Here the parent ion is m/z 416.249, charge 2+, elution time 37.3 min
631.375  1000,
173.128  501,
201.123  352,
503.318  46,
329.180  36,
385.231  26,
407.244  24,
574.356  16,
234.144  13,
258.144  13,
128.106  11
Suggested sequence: TVGAGVISK, almost certain, 99%
Chemical formula: C36H66N10O12
Calculated mass: 830.4862 Da
Explained intensity: 98%
Bonds covered: 4 of 8
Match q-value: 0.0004
Precursor neutral mass: 830.483 Da
Peak assignments: a2 173.128; b2 201.123; y2 234.144; b3 258.144; b4 329.180; precursor-H2O^2+ 407.244; y5 503.318; y6 574.356; y7 631.375

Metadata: The digest was prepared with trypsin. Acquisition: CID on LTQ Orbitrap Velos.